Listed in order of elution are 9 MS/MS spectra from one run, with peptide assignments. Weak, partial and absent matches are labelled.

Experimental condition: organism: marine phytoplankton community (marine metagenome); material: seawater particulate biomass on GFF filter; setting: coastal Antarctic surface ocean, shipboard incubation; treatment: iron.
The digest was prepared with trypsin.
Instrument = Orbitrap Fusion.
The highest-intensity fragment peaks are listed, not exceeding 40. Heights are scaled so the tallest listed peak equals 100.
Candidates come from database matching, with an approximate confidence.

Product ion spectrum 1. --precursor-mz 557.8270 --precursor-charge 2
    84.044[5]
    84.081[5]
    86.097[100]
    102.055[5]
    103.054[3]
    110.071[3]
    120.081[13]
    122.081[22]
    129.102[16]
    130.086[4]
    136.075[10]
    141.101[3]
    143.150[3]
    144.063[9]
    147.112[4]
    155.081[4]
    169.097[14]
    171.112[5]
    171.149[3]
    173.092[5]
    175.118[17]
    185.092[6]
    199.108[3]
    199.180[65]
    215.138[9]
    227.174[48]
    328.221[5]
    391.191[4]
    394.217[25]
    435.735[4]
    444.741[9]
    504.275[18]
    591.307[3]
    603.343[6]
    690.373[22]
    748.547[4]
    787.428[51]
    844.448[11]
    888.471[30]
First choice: LITPSVVSE(me)R 0.45; or LITPSILSDR 0.20; or other 0.35
The fragments do not clearly separate these candidates.
Annotation (best match):
    84.044[5] [?]
    84.081[5] [?]
    86.097[100] [immonium L/I]
    102.055[5] [?]
    103.054[3] [?]
    110.071[3] [?]
    120.081[13] [?]
    122.081[22] [?]
    129.102[16] [?]
    130.086[4] [?]
    136.075[10] [?]
    141.101[3] [?]
    143.150[3] [?]
    144.063[9] [?]
    147.112[4] [?]
    155.081[4] [?]
    169.097[14] [?]
    171.112[5] [internal TP-CO]
    171.149[3] [?]
    173.092[5] [?]
    175.118[17] [y(1)]
    185.092[6] [internal PS]
    199.108[3] [internal TP]
    199.180[65] [a(2)]
    215.138[9] [internal IT]
    227.174[48] [b(2)]
    328.221[5] [b(3)]
    391.191[4] [?]
    394.217[25] [y(7) 2+]
    435.735[4] [y(8)-H2O 2+]
    444.741[9] [y(8) 2+]
    504.275[18] [y(4)]
    591.307[3] [?]
    603.343[6] [y(5)]
    690.373[22] [y(6)]
    748.547[4] [?]
    787.428[51] [y(7)]
    844.448[11] [?]
    888.471[30] [y(8)]

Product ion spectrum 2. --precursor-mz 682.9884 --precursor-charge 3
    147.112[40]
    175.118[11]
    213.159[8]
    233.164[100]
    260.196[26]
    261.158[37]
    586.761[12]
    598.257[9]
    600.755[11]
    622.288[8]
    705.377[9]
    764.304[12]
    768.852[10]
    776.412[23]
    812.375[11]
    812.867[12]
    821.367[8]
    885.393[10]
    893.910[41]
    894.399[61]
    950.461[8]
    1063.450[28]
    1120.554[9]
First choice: FLYSMEGVNHAAATSGEIK, carrying a sodium ion in place of a proton (+21.982 Da) at an undetermined site 0.90
Annotation:
    147.112[40] [y(1)]
    175.118[11] [?]
    213.159[8] [?]
    233.164[100] [a(2)]
    260.196[26] [y(2)]
    261.158[37] [b(2)]
    586.761[12] [?]
    598.257[9] [?]
    600.755[11] [b(10) 2+]
    622.288[8] [?]
    705.377[9] [y(7)]
    764.304[12] [?]
    768.852[10] [y(15) 2+]
    776.412[23] [y(8)]
    812.375[11] [y(16) 2+]
    812.867[12] [?]
    821.367[8] [b(16)-NH3 2+]
    885.393[10] [b(17)-H2O 2+]
    893.910[41] [y(17) 2+]
    894.399[61] [b(17) 2+]
    950.461[8] [y(18) 2+]
    1063.450[28] [b(9)]
    1120.554[9] [?]

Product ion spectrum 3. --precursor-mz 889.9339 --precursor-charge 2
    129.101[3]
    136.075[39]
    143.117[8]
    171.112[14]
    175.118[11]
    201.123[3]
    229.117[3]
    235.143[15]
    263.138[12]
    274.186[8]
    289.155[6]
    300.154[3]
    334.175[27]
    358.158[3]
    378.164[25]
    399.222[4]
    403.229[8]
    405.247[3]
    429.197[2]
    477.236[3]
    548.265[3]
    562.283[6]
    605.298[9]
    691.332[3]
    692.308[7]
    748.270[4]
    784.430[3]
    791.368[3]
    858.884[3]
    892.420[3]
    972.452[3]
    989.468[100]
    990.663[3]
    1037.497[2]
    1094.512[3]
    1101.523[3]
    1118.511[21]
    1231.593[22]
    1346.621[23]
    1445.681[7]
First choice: unidentified

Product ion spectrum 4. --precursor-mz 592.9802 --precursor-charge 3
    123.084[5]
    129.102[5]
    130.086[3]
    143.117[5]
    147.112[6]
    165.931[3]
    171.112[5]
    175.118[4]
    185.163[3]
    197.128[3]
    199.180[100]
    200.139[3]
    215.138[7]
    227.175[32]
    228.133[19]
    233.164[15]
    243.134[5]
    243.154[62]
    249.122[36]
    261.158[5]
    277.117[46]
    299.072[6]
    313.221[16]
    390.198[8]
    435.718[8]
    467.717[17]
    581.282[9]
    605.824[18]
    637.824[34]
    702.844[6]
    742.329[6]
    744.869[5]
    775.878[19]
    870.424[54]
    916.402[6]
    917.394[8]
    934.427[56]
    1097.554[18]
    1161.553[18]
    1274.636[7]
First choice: LLFELGGIPEREM(ox)EK 0.35; or other 0.65
Annotation:
    123.084[5] [?]
    129.102[5] [y(1)-H2O]
    130.086[3] [y(1)-NH3]
    143.117[5] [internal LG-CO]
    147.112[6] [y(1)]
    165.931[3] [?]
    171.112[5] [internal LG]
    175.118[4] [?]
    185.163[3] [?]
    197.128[3] [?]
    199.180[100] [a(2)]
    200.139[3] [?]
    215.138[7] [internal EL-CO]
    227.175[32] [b(2)]
    228.133[19] [internal LGG]
    233.164[15] [internal LF-CO]
    243.134[5] [internal EL]
    243.154[62] [?]
    249.122[36] [internal FE-CO]
    261.158[5] [internal LF]
    277.117[46] [internal FE]
    299.072[6] [?]
    313.221[16] [?]
    390.198[8] [internal LFE]
    435.718[8] [y(7)-CH4SO 2+]
    467.717[17] [y(7) 2+]
    581.282[9] [y(10) 2+]
    605.824[18] [y(11)-CH4SO 2+]
    637.824[34] [y(11) 2+]
    702.844[6] [?]
    742.329[6] [?]
    744.869[5] [?]
    775.878[19] [y(13) 2+]
    870.424[54] [y(7)-CH4SO]
    916.402[6] [?]
    917.394[8] [y(7)-NH3]
    934.427[56] [y(7)]
    1097.554[18] [y(10)-CH4SO]
    1161.553[18] [y(10)]
    1274.636[7] [y(11)]

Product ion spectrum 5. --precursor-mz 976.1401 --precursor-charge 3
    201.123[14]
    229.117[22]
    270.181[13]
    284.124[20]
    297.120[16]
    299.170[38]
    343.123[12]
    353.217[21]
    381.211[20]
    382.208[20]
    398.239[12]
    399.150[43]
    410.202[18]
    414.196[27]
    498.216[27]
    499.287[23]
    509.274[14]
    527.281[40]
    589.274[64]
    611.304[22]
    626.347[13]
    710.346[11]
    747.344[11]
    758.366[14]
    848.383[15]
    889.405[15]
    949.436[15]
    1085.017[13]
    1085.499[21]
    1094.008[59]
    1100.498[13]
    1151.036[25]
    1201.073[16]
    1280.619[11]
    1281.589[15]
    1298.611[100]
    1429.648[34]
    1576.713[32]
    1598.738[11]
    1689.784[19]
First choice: VEQGIVNPGEDVIFM(ox)PTHTPGTPC(cam)EGK with an M+1 precursor 0.30; or VEQGIVNP(ox)GEDVIFMPTHTPGTPC(cam)EGK with an M+1 precursor 0.30; or other 0.40
Localization is not certain.
Annotation (best match):
    201.123[14] [a(2)]
    229.117[22] [b(2)]
    270.181[13] [?]
    284.124[20] [?]
    297.120[16] [?]
    299.170[38] [?]
    343.123[12] [?]
    353.217[21] [?]
    381.211[20] [?]
    382.208[20] [?]
    398.239[12] [?]
    399.150[43] [?]
    410.202[18] [?]
    414.196[27] [b(4)]
    498.216[27] [?]
    499.287[23] [a(5)]
    509.274[14] [b(5)-H2O]
    527.281[40] [b(5)]
    589.274[64] [?]
    611.304[22] [?]
    626.347[13] [b(6)]
    710.346[11] [?]
    747.344[11] [?]
    758.366[14] [?]
    848.383[15] [?]
    889.405[15] [?]
    949.436[15] [?]
    1085.017[13] [?]
    1085.499[21] [?]
    1094.008[59] [?]
    1100.498[13] [?]
    1151.036[25] [?]
    1201.073[16] [?]
    1280.619[11] [?]
    1281.589[15] [y(12)]
    1298.611[100] [?]
    1429.648[34] [?]
    1576.713[32] [?]
    1598.738[11] [?]
    1689.784[19] [?]

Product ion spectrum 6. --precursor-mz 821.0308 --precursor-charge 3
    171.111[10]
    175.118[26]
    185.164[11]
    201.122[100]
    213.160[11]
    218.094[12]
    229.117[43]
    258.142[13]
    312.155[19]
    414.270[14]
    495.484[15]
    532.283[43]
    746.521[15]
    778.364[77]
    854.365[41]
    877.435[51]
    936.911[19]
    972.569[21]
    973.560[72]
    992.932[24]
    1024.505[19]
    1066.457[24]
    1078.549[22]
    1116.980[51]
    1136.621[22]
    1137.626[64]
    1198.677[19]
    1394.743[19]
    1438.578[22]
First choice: DITFNYASTDTADFVETATSNR plus a sodium ion in place of a proton (+21.982 Da), site not determined 0.40; or other 0.60
Annotation:
    171.111[10] [?]
    175.118[26] [y(1)]
    185.164[11] [?]
    201.122[100] [a(2)]
    213.160[11] [?]
    218.094[12] [?]
    229.117[43] [b(2)]
    258.142[13] [?]
    312.155[19] [b(3)-H2O]
    414.270[14] [?]
    495.484[15] [?]
    532.283[43] [?]
    746.521[15] [?]
    778.364[77] [y(7)]
    854.365[41] [y(16) 2+]
    877.435[51] [y(8)]
    936.911[19] [?]
    972.569[21] [?]
    973.560[72] [?]
    992.932[24] [y(18) 2+]
    1024.505[19] [y(9)]
    1066.457[24] [y(19) 2+]
    1078.549[22] [?]
    1116.980[51] [y(20) 2+]
    1136.621[22] [?]
    1137.626[64] [?]
    1198.677[19] [?]
    1394.743[19] [?]
    1438.578[22] [?]

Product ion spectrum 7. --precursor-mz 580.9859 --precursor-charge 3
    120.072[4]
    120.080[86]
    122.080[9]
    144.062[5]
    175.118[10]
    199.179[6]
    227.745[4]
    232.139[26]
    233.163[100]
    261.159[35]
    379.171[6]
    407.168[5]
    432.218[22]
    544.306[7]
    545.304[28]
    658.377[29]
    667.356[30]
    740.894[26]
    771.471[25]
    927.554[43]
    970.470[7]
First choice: unknown

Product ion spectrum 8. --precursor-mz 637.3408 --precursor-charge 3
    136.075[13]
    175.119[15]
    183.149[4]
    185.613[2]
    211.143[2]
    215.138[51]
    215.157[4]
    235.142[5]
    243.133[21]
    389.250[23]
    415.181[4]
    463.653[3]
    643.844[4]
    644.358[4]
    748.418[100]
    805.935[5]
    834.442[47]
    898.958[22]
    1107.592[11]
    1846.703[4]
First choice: LEGDPLM(ox)IKGFYD(me)ILR 0.20; or LEGDPLM(ox)IK(me)GFYDILR 0.15; or other 0.65
Localization is not certain.
Annotation (best match):
    136.075[13] [immonium Y]
    175.119[15] [y(1)]
    183.149[4] [internal PL-CO]
    185.613[2] [?]
    211.143[2] [internal PL]
    215.138[51] [a(2)]
    215.157[4] [?]
    235.142[5] [?]
    243.133[21] [b(2)]
    389.250[23] [?]
    415.181[4] [b(4)]
    463.653[3] [?]
    643.844[4] [?]
    644.358[4] [?]
    748.418[100] [y(12) 2+]
    805.935[5] [y(13) 2+]
    834.442[47] [y(14) 2+]
    898.958[22] [y(15) 2+]
    1107.592[11] [?]
    1846.703[4] [?]

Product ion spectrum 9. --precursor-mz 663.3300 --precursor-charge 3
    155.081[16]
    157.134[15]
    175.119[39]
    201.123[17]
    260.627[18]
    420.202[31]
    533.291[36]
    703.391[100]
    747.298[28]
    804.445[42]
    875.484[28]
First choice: VGLTNYAAC(cam)YATGLLC(pam)AR 0.40; or other 0.60
Annotation:
    155.081[16] [?]
    157.134[15] [?]
    175.119[39] [y(1)]
    201.123[17] [?]
    260.627[18] [?]
    420.202[31] [y(3)]
    533.291[36] [y(4)]
    703.391[100] [y(6)]
    747.298[28] [?]
    804.445[42] [y(7)]
    875.484[28] [y(8)]